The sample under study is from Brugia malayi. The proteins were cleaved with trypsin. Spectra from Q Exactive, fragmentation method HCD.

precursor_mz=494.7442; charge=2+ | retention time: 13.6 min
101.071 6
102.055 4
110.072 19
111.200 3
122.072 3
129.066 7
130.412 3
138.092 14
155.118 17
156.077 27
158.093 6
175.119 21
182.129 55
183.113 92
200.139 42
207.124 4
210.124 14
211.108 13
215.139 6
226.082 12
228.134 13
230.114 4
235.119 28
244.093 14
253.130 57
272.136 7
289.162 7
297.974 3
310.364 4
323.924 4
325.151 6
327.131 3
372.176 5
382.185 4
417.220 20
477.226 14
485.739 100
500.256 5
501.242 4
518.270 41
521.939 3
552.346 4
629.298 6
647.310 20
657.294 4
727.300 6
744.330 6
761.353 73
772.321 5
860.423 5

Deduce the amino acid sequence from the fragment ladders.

Converting the precursor at m/z 494.7442 (2+) to neutral mass gives 987.474 Da.

y fragments, read from the C-terminus, starting with one water and one proton (19.018):
y1 175.119: +156.101 = R
y2 289.162: +114.043 = N
y3 417.220: +128.058 = Q
y4 518.270: +101.050 = T
y5 647.310: +129.040 = E
y6 761.353: +114.043 = N
y7 860.423: +99.070 = V
Intact peptide (MH+) less the final y ion: 128.06 = Q

Match: QVNETQNR, calculated mass 987.473 Da.

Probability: 0.99
Fragment ions:
- 175.119: y1
- 289.162: y2
- 417.220: y3
- 518.270: y4
- 647.310: y5
- 761.353: y6
- 860.423: y7
- 228.134: b2
- 158.093: y1-NH3
- 272.136: y2-NH3
- 500.256: y4-H2O
- 501.242: y4-NH3
- 629.298: y5-H2O
- 744.330: y6-NH3
- 372.176: y6-H2O++
- 210.124: b2-H2O
- 211.108: b2-NH3
- 325.151: b3-NH3
- 101.071: a1
- 200.139: a2
- 485.739: parent-H2O++
- 226.082: int. NE-H2O
- 230.114: int. TQ
- 244.093: int. NE
- 102.055: imm(E)